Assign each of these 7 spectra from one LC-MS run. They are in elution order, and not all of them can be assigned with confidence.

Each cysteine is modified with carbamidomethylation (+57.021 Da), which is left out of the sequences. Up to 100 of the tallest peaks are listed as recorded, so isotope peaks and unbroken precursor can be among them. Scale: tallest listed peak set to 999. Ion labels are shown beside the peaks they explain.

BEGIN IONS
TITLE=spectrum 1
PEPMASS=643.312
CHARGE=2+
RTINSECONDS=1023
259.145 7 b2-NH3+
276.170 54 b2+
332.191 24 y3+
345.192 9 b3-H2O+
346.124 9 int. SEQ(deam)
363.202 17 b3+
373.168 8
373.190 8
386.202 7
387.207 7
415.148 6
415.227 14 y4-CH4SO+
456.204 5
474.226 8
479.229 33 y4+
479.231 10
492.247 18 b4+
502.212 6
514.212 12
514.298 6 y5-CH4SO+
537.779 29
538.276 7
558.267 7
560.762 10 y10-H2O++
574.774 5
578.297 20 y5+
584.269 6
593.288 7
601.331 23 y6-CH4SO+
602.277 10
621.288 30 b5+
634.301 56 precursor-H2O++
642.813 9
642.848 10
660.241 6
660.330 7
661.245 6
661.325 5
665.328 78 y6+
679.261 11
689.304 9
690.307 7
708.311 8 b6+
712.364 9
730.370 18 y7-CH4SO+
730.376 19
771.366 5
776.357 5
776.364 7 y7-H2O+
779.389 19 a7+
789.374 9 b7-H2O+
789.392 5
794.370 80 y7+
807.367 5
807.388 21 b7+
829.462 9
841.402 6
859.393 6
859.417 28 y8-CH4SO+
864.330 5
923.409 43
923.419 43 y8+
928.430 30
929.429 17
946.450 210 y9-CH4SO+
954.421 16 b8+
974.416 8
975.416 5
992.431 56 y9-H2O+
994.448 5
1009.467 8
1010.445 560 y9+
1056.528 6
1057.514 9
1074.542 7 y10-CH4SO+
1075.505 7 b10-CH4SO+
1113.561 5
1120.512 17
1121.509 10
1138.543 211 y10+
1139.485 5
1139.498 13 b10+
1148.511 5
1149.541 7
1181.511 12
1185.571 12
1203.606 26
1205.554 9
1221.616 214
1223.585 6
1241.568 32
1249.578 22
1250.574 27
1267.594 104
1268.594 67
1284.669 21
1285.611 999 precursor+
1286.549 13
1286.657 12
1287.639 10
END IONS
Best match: FKSEQ(deam)SVM(ox)GQK (99%)
Modified residues: deamidation on Q5 and oxidation on M8; Matched intensity: 72%; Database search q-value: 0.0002

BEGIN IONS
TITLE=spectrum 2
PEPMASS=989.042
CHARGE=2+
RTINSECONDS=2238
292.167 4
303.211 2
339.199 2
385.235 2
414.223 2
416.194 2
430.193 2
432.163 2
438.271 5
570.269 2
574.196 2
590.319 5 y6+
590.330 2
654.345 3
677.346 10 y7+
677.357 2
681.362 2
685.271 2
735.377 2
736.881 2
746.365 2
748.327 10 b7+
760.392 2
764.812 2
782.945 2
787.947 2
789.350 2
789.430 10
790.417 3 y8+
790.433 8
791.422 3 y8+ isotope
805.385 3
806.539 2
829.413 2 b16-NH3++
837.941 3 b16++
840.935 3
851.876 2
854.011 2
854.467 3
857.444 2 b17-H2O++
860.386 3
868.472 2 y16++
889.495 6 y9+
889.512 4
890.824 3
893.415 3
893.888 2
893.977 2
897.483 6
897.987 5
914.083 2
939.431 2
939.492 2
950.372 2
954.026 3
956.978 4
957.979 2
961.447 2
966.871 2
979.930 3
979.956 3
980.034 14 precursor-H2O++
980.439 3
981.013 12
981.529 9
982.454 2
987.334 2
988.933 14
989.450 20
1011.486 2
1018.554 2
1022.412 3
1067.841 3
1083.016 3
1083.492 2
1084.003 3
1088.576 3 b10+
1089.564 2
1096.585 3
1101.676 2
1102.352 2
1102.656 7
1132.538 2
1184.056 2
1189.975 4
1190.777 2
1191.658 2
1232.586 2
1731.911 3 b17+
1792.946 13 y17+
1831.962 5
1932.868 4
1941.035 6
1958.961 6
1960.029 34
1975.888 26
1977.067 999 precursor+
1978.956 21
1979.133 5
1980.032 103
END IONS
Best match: ALGYNNN(deam)KIVVLSGTEGVK (25%); ALGYN(deam)NNKIVVLSGTEGVK (20%); ALGYNN(deam)NKIVVLSGTEGVK (15%); something unlisted (40%)
Localization is not certain.

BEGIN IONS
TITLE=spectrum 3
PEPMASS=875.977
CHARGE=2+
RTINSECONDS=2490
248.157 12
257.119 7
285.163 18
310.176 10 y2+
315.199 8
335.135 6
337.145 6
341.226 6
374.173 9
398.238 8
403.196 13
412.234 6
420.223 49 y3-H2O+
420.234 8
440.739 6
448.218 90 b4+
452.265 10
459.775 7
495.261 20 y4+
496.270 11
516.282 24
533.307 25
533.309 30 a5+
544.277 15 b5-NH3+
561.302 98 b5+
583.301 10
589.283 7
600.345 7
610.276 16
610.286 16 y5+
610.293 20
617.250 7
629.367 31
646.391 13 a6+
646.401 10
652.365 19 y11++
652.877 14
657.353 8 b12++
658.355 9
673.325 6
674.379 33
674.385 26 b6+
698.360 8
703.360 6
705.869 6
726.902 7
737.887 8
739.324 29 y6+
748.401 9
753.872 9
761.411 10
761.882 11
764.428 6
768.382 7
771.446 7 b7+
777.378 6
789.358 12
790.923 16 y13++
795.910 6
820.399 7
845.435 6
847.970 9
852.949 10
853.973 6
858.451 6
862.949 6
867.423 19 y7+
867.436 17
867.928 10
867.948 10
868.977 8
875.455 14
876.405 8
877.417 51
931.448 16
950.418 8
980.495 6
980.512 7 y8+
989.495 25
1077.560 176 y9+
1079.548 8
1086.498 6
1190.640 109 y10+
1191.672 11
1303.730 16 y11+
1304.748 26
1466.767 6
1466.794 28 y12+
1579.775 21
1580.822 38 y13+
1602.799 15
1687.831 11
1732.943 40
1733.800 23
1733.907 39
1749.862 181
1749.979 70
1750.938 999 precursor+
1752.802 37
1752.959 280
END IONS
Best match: GLNYILPIKEN(deam)GQYK (95%)
Modified residues: deamidation on N11; Matched intensity: 56%; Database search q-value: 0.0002; Protein match: N-acetylmuramoyl-L-alanine amidase (D1631_01595, A0A3M7TBX5); Residues: 305-319

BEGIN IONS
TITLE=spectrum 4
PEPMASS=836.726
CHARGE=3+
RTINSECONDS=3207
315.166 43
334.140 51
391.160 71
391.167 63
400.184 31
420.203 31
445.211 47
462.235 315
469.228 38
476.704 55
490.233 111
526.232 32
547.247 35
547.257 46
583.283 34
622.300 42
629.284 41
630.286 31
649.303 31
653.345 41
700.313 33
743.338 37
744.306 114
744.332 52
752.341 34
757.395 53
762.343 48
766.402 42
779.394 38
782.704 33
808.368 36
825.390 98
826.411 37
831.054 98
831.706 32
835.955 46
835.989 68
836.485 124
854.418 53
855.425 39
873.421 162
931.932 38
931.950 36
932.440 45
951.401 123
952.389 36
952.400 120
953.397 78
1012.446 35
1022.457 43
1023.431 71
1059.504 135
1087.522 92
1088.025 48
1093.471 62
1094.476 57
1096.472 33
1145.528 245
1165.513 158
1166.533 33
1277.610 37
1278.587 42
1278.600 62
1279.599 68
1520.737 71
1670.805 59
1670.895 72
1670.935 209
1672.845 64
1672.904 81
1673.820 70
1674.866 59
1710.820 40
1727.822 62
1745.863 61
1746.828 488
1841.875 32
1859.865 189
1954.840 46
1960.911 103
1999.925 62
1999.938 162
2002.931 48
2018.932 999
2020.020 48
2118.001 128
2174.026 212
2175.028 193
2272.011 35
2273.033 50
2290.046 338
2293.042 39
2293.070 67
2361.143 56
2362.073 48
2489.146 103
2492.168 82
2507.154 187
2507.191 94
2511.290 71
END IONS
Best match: not identified

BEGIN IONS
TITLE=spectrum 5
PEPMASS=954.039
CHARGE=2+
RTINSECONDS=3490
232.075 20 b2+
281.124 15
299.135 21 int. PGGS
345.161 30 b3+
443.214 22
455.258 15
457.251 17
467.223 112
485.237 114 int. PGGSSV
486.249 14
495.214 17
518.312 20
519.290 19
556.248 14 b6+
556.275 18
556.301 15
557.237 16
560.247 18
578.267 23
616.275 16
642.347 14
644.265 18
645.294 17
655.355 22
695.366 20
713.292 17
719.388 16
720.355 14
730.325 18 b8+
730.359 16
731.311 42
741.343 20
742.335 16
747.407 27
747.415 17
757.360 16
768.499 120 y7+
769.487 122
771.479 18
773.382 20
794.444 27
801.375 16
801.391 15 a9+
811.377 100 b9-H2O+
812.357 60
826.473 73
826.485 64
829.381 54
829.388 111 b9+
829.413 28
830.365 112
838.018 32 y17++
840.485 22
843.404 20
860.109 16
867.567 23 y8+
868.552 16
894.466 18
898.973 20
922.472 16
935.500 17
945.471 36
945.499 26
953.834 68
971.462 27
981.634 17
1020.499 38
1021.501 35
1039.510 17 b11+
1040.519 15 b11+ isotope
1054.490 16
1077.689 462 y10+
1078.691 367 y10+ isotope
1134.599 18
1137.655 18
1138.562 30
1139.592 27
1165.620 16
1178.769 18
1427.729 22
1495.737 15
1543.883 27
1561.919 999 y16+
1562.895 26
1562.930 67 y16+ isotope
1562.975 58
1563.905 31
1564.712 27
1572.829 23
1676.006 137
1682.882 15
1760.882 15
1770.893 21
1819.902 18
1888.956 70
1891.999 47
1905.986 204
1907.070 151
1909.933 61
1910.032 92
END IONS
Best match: ACIPGGSSVPIVPANLLLK isolated at M+1 (25%); something unlisted (75%)

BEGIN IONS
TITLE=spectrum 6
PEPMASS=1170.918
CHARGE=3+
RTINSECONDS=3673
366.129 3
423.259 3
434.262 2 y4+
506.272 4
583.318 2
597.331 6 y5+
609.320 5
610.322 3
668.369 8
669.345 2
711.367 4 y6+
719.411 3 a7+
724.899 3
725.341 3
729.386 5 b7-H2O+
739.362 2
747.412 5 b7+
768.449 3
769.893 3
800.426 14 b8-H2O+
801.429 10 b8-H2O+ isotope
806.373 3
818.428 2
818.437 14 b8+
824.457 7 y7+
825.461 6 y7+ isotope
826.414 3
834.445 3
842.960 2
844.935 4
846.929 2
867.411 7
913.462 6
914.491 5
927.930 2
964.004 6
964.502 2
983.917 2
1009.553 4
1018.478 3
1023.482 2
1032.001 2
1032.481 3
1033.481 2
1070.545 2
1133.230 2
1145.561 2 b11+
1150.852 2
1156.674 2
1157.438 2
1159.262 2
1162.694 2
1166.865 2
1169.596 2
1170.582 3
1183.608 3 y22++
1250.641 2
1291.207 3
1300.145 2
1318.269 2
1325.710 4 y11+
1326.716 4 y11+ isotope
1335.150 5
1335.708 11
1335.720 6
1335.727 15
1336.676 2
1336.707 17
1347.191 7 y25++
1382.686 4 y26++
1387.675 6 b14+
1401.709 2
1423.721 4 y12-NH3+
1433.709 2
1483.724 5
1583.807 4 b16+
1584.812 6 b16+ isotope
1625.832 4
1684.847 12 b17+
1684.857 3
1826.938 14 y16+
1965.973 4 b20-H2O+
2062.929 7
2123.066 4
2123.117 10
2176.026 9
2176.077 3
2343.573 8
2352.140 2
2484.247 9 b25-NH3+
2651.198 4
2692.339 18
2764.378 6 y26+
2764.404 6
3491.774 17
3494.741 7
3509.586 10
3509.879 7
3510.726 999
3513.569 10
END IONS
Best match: NITLGFTAPTEAGNPVTPTTSN(deam)TTLWLNYSSIK (20%); NITLGFTAPTEAGNPVTPTTSNTTLWLN(deam)YSSIK (20%); NITLGFTAPTEAGNPVTPTTSNTTLWLNYSSIK isolated at M+1 (10%); something unlisted (50%)

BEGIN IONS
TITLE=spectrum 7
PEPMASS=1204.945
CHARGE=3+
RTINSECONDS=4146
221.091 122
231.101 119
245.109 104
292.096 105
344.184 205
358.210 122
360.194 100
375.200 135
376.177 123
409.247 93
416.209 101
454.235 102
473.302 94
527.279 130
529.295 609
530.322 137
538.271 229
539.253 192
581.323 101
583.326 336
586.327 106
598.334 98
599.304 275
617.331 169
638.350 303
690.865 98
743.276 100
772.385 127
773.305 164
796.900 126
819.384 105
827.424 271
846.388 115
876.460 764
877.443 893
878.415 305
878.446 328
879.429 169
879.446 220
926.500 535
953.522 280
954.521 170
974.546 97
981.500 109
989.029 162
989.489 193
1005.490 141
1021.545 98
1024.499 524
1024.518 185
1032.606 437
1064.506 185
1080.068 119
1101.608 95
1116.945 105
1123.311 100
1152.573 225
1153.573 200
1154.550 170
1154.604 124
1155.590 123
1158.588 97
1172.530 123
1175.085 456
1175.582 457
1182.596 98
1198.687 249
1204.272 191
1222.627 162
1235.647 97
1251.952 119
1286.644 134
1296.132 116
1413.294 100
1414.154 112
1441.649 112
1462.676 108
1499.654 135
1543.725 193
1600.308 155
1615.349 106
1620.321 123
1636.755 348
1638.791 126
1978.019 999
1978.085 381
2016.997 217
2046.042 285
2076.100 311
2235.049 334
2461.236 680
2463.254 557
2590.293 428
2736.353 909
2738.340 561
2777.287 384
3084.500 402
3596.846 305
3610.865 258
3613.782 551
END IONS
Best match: unidentified

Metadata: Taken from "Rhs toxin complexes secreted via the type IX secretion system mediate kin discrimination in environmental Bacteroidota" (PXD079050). The sample is from Chryseobacterium nematophagum. Sample conditions: material: culture supernatant (secreted proteins); time: overnight culture; extract: TCA precipitation. The protease here was trypsin. The instrument used was timsTOF HT.